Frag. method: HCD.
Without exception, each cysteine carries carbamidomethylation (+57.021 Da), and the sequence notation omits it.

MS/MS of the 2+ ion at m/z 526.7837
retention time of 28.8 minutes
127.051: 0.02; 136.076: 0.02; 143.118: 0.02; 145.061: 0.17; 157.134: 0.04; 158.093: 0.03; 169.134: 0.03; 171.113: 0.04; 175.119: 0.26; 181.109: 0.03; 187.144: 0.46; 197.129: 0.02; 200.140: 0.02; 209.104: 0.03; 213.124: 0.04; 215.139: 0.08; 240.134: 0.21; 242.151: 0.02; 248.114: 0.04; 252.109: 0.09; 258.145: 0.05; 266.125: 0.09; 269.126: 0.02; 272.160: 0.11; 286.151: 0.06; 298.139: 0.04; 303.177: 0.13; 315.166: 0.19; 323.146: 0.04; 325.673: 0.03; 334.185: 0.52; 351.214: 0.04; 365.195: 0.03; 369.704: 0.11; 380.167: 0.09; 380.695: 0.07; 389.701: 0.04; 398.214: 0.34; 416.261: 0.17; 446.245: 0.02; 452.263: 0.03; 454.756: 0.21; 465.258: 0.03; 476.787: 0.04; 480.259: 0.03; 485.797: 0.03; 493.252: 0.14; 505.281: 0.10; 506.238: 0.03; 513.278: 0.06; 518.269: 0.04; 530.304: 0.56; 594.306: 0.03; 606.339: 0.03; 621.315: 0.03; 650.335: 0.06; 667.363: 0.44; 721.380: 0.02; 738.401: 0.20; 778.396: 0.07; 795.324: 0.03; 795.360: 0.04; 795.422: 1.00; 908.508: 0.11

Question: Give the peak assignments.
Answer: {"int(LG-CO)": 143.118, "b1": 145.061, "y1-NH3": 158.093, "int(LG)": 171.113, "y1": 175.119, "int(AH-CO)": 181.109, "int(AH)": 209.104, "b2-H2O": 240.134, "int(IQ)": 242.151, "int(HN)": 252.109, "b2": 258.145, "int(GAH)": 266.125, "y2-NH3": 286.151, "y2": 303.177, "b3": 315.166, "int(AHN)": 323.146, "y5-NH3 2+": 325.673, "y5 2+": 334.185, "int(HNI)": 365.195, "y6 2+": 369.704, "int(GAHN)": 380.167, "y7-NH3 2+": 389.701, "y7 2+": 398.214, "y3": 416.261, "y8-NH3 2+": 446.245, "y8 2+": 454.756, "int(HNIQ)": 493.252, "y4-NH3": 513.278, "parent-NH3 2+": 518.269, "y4": 530.304, "y5-NH3": 650.335, "y5": 667.363, "y6-NH3": 721.380, "y6": 738.401, "y7-NH3": 778.396, "y7": 795.422, "y8": 908.508}

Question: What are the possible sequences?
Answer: (+43.01)-TLGAHNIQR
Est. probability: 99%

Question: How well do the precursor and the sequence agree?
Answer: Using the theoretical m/z of 526.7834, one obtains an error of +0.5 ppm.